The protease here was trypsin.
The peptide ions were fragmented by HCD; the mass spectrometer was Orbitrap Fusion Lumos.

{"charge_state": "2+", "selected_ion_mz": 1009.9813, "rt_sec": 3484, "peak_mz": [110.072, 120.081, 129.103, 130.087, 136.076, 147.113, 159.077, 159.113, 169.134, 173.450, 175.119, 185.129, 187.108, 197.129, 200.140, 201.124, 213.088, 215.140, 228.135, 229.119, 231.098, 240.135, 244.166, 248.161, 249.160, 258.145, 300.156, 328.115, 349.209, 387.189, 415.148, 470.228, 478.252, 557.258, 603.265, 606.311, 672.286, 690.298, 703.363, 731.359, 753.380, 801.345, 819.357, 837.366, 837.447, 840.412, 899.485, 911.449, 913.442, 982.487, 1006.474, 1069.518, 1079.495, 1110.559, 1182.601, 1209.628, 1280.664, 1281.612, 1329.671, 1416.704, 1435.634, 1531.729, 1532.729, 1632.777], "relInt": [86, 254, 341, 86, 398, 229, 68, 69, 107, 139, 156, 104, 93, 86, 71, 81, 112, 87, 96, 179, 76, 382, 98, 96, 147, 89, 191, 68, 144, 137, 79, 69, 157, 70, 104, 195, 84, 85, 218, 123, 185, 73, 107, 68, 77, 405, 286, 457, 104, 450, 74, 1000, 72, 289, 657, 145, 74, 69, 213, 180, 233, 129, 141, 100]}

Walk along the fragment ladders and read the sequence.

Precursor at m/z 1009.9813 and 2+, hence neutral mass 2017.948 Da.

From the C-terminus, the y series, with water plus one proton (19.018) as its origin:
y1 147.113: +128.095 = K
y2 248.161: +101.048 = T
y3 349.209: +101.048 = T
y4 478.252: +129.043 = E
y5 606.311: +128.059 = Q
y6 753.380: +147.069 = F
y7 840.412: +87.032 = S
y8 911.449: +71.037 = A
y9 982.487: +71.038 = A
y10 1069.518: +87.031 = S
y11 1182.601: +113.083 = L/I
y12 1329.671: +147.070 = F
y13 1416.704: +87.033 = S
y14 1531.729: +115.025 = D
y15 1632.777: +101.048 = T
Remaining mass between the last y ion and MH+: 386.18 = a gap that this step does not resolve

b series read N-terminus first; origin at a proton (1.007):
b2 159.077: +158.070 = a mass that would fit A + S, or G + T
b3 258.145: +99.068 = V
b4 387.189: +129.044 = E
b6 603.265: +216.076 = a mass that would fit D + T, or E + S
b7 690.298: +87.033 = S
b8 837.366: +147.068 = F

The steps fix <158.070>VETDSFLSAASFQETTK, where a mass stands for residues that they leave open. I and L are not distinguished.

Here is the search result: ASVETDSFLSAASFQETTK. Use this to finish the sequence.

- AS: calculated 158.069, observed 158.070
The whole peptide comes to 2017.948 Da, against 2017.948 measured.

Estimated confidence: confident, 99%
Assigned peaks: 120.081 -> imm. F | 129.103 -> y1-H2O | 130.087 -> y1-NH3 | 147.113 -> y1 | 159.077 -> b2 | 159.113 -> internal SV-CO | 187.108 -> internal SV | 201.124 -> internal LS | 213.088 -> internal ET-H2O | 229.119 -> internal VE | 231.098 -> internal ET | 240.135 -> b3-H2O | 248.161 -> y2 | 258.145 -> b3 | 349.209 -> y3 | 387.189 -> b4 | 470.228 -> b5-H2O | 478.252 -> y4 | 603.265 -> b6 | 606.311 -> y5 | 672.286 -> b7-H2O | 690.298 -> b7 | 753.380 -> y6 | 819.357 -> b8-H2O | 837.366 -> b8 | 840.412 -> y7 | 911.449 -> y8 | 982.487 -> y9 | 1069.518 -> y10 | 1182.601 -> y11 | 1329.671 -> y12 | 1416.704 -> y13 | 1531.729 -> y14 | 1532.729 -> y14+i | 1632.777 -> y15